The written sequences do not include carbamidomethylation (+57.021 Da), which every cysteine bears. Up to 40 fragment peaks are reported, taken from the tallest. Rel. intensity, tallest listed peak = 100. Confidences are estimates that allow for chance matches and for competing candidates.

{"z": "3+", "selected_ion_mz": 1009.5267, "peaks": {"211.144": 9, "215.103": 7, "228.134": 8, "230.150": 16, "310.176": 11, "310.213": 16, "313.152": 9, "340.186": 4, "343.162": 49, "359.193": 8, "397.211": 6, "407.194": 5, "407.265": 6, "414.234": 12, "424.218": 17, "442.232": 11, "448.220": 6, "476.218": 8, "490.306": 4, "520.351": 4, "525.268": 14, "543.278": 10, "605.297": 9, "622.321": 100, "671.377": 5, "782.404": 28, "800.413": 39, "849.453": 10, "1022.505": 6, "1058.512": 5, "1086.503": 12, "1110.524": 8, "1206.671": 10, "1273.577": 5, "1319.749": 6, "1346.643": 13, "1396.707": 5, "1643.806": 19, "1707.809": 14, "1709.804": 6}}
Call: AGVDVTKEPIPVLPTVHYNM[Oxidation]GGIPTNYK (99%)
Modifications: oxidation on M20; Molecular formula: C137H216N34O41S; Monoisotopic mass: 3025.5583 Da; Error: -0.0 ppm; Cleavages seen: 15 of 27; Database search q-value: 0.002; Organism: Mus musculus; Observed mass: 3025.558 Da
Labelled peaks: internal-PI = 211.144 | internal-VD = 215.103 | b3 = 228.134 | internal-TK = 230.150 | y2 = 310.176 | internal-IPV = 310.213 | internal-PTN = 313.152 | internal-EPI = 340.186 | b4 = 343.162 | y6-H2O++ = 359.193 | y3-NH3 = 407.194 | internal-PIPV = 407.265 | a5 = 414.234 | y3 = 424.218 | b5 = 442.232 | internal-PTNY = 476.218 | internal-PIPVL = 520.351 | y4 = 525.268 | b6 = 543.278 | y5-NH3 = 605.297 | y5 = 622.321 | b7 = 671.377 | b8-H2O = 782.404 | b8 = 800.413 | y8 = 849.453 | y10 = 1110.524 | b12 = 1206.671 | y11 = 1273.577 | b13 = 1319.749 | y12-CH4SO = 1346.643 | y15 = 1707.809

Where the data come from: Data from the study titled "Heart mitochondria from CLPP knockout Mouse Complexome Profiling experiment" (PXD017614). Derived from Mus musculus. The peptides result from digestion with trypsin. Recorded on Q Exactive. The peak lists were processed by MaxQuant, which moves fragments of known charge to their 1+ m/z.